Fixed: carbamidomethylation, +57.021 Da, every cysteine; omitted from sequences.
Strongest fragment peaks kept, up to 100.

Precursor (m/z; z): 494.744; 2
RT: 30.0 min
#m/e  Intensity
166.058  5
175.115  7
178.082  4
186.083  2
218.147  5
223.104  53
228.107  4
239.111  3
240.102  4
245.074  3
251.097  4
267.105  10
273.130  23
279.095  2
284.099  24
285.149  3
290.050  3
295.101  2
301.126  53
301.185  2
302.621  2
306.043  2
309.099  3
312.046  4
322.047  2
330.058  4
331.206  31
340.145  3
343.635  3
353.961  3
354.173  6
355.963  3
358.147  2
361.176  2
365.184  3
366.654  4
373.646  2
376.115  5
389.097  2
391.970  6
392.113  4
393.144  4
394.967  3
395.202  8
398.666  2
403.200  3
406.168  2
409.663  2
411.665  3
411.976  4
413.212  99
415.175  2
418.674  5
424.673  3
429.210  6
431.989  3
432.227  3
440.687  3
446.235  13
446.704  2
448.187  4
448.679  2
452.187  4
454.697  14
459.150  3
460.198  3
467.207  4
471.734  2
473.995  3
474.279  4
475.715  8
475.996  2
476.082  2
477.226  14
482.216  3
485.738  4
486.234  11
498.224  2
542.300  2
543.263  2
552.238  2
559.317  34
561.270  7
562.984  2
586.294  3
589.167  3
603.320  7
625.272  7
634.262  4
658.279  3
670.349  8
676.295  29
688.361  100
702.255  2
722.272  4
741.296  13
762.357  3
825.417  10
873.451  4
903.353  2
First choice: YHEIDGVR
Assignment confidence: firm, 99%
Calculated mass: 987.4774 Da
Matched intensity: 51%
Bond coverage: 6 of 7
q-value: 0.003
Peak assignments:
- 175.115: y1
- 239.111: int(HE-CO)
- 267.105: int(HE)
- 273.130: a2
- 301.126: b2
- 331.206: y3
- 413.212: y7 2+
- 429.210: y4-NH3
- 446.235: y4
- 485.738: parent-H2O 2+
- 486.234: parent-NH3 2+
- 543.263: b4
- 559.317: y5
- 658.279: b5
- 670.349: y6-H2O
- 688.361: y6
- 825.417: y7

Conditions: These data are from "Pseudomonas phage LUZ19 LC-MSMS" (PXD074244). This one is from Pseudomonas phage LUZ19. Protease used: trypsin. The spectra were recorded on impact II.